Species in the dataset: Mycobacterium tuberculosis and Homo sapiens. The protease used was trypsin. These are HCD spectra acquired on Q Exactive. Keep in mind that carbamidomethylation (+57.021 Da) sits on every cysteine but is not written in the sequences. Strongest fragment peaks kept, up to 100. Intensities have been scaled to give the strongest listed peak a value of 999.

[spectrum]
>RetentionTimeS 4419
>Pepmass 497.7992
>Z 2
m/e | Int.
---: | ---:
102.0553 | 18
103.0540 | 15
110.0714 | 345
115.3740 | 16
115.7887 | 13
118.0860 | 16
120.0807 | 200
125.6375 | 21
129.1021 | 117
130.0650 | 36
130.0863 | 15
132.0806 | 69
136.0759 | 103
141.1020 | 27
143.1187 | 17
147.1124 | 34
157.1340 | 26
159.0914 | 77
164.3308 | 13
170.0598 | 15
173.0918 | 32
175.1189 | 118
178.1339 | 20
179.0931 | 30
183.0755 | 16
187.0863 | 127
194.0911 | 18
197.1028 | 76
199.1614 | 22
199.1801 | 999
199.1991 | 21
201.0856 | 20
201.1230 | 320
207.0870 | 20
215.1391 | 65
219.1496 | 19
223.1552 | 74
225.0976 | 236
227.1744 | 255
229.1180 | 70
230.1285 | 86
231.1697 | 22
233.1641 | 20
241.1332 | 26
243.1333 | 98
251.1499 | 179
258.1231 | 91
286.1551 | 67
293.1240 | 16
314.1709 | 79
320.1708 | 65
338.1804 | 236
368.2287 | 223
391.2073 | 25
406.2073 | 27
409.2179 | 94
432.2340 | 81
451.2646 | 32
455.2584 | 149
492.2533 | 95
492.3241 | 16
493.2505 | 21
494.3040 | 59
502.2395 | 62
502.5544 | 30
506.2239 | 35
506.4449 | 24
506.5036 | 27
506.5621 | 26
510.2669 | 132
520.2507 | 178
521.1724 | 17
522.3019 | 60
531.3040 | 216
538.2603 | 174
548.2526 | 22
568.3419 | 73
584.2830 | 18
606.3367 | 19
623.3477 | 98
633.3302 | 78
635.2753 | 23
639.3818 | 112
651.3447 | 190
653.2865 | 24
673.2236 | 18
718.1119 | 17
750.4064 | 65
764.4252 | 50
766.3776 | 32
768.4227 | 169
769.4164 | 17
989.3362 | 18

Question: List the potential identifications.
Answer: LLEALSHLV, very high, 99%

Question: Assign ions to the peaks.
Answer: 102.06 imm. E, 110.07 imm. H, 118.09 y1, 199.18 a2, 227.17 b2, 231.17 y2, 314.17 internal LEA, 320.17 internal LSH-H2O, 338.18 internal LSH, 368.23 y3, 409.22 internal ALSH, 451.26 internal LSHL, 455.26 y4, 568.34 y5, 639.38 y6, 750.41 y7-H2O, 764.43 b7, 768.42 y7